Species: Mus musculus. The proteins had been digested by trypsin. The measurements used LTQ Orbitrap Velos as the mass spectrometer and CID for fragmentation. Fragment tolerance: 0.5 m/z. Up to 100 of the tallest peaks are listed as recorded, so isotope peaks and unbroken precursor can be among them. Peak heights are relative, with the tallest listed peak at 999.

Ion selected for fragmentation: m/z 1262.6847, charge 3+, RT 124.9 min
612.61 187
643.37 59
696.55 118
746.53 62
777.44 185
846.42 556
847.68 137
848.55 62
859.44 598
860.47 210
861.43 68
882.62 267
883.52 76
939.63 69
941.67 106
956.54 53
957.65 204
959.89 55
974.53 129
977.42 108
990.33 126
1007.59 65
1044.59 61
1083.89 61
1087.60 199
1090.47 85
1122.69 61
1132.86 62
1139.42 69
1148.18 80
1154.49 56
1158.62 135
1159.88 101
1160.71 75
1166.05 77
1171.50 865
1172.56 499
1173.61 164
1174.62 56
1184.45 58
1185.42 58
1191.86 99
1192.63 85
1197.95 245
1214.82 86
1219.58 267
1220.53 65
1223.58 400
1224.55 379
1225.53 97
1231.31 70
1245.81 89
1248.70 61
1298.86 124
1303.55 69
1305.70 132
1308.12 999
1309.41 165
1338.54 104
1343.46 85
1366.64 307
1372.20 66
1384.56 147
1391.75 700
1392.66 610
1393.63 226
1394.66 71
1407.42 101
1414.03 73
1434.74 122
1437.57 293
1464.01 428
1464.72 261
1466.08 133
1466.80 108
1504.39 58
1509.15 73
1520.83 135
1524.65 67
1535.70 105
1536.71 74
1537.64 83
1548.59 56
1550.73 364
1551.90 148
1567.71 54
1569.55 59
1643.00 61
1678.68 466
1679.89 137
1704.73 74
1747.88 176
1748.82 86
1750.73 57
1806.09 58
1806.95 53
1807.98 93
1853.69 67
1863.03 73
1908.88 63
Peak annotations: y5 at 643.37 | y11 at 1223.58 | y11++ at 612.61 | y13 at 1391.75 | y13++ at 696.55 | y16++ at 882.62 | y18++ at 990.33 | y22++ at 1159.88 | y25++ at 1308.12 | y26++ at 1343.46 | y29++ at 1464.01 | b5 at 746.53 | b6 at 859.44 | b7 at 956.54 | b10 at 1171.50 | b13 at 1466.80 | b22++ at 1197.95 | b28++ at 1464.72 | b34++ at 1806.09 | y25-H2O++ at 1298.86 | b10-NH3 at 1154.49 | b6 iso1 at 860.47 | b10 iso1 at 1172.56 | y11 iso1 at 1224.55 | y13 iso1 at 1392.66
Interpretation: (+229.16)-ASNPFLPSGAPPTGPSVTNPFQPAPPATLTLNQLR with an M+1 precursor
Match probability: 70%
Also possible: (+229.16)-ASNPFLPSGAPPTGPSVTNPFQPAPPATLTLN(+0.98)QLR [5%]
The extra dalton could be deamidation or an isotope peak.
Measured neutral mass: 3785.032 Da (M+1 peak)